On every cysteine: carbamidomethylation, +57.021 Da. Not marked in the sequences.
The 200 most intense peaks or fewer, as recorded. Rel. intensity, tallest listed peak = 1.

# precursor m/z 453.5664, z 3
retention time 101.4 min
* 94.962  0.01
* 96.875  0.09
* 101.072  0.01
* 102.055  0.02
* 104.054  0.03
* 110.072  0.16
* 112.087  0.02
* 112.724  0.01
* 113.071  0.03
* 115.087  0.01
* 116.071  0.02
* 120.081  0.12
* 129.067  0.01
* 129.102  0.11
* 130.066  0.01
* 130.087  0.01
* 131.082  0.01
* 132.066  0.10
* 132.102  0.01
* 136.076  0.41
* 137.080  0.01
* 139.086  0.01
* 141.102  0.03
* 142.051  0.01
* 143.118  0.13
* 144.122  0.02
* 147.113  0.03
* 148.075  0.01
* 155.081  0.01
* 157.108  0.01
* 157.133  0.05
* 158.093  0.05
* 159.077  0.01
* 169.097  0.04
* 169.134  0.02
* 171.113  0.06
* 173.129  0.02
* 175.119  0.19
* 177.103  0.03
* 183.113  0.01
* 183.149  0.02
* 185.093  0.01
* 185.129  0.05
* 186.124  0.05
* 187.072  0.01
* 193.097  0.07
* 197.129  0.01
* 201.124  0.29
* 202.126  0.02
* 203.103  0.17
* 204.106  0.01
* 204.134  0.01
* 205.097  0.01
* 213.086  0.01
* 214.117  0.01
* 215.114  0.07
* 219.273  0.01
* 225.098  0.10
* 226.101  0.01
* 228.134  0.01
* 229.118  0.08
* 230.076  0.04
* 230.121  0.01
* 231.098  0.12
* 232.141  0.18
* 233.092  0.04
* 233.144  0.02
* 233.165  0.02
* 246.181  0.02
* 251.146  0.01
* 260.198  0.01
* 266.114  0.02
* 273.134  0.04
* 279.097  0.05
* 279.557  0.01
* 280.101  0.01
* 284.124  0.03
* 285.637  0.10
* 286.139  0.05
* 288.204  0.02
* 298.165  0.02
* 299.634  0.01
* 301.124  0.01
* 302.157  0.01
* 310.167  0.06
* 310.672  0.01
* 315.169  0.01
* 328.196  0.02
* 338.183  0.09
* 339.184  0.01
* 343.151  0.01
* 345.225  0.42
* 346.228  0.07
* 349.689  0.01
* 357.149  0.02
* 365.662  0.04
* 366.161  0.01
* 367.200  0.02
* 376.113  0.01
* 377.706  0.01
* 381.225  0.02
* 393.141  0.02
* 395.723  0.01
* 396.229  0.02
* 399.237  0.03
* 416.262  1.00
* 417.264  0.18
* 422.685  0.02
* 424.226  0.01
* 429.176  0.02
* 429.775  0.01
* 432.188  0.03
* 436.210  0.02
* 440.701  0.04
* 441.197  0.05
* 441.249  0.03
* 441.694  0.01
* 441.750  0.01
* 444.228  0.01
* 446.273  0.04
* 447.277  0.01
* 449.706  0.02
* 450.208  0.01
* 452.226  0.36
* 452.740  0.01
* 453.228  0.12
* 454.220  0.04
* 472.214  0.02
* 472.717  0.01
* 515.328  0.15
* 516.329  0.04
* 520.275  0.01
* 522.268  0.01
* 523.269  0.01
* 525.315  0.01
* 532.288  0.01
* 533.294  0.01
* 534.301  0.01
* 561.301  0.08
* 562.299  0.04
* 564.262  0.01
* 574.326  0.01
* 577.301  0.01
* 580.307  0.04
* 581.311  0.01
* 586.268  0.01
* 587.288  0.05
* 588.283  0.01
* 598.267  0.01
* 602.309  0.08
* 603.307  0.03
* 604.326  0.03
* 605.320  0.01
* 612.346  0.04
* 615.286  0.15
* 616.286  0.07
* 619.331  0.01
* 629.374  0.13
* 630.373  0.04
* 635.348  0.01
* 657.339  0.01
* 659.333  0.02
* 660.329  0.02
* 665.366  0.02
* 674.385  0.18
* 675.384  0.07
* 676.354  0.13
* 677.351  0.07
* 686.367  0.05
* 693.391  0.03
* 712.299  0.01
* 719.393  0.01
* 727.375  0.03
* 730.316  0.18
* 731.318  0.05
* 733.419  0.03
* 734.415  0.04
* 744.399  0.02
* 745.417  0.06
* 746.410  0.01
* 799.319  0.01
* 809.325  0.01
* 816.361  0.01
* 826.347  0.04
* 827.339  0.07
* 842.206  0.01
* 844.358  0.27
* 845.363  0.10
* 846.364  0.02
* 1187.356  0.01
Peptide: HSLNYDNVALGR
Estimated confidence: 99%
Modifications: none; Molecular formula: C58H91N19O19; Error: +2.6 ppm; Cleavages seen: 9 of 11; Measured neutral mass: 1357.677 Da
Annotated peaks:
110.072 → imm H
112.087 → imm R-NH3
136.076 → imm Y
137.080 → imm Y 13C
143.118 → internal-VA-CO
144.122 → internal-VA-CO 13C
157.108 → y1-H2O
157.133 → internal-AL-CO
158.093 → y1-NH3
171.113 → internal-VA
173.129 → internal-SL-CO
175.119 → y1
183.113 → internal-SL-H2O
185.129 → internal-AL
186.124 → internal-NV-CO
201.124 → internal-SL
202.126 → internal-SL 13C
214.117 → internal-NV
215.114 → y2-NH3
225.098 → b2
226.101 → b2 13C
228.134 → internal-LN
230.076 → internal-DN
232.141 → y2
233.144 → y2 13C
279.097 → internal-YD
280.101 → internal-YD 13C
299.634 → b5-NH3++
328.196 → y3-NH3
338.183 → b3
339.184 → b3 13C
345.225 → y3
346.228 → y3 13C
357.149 → b6-NH3++
365.662 → b6++
366.161 → b6++ 13C
393.141 → internal-NYD
399.237 → y4-NH3
416.262 → y4
417.264 → y4 13C
422.685 → b7++
472.214 → b8++
472.717 → b8++ 13C
515.328 → y5
516.329 → y5 13C
598.267 → b5-NH3
602.309 → y11-H2O++
612.346 → y6-NH3
615.286 → b5
616.286 → b5 13C
629.374 → y6
630.373 → y6 13C
712.299 → b6-H2O
727.375 → y7-NH3
730.316 → b6
731.318 → b6 13C
744.399 → y7
816.361 → a7
826.347 → b7-H2O
827.339 → b7-NH3
844.358 → b7
845.363 → b7 13C
846.364 → b7 13C2

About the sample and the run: The study examines how naturally resistant marine Synechococcus cyanobacteria resist infection by specialist and generalist cyanophages, and whether resistance acts outside the cell (blocking entry) or inside it (arrest during infection). Proteomics was run on cyanobacterial cultures infected with cyanophages, plus an uninfected culture. Recorded for this sample: organism: Synechococcus; treatment: cyanophage infection. Protease used: trypsin. Instrument: Q Exactive, HCD.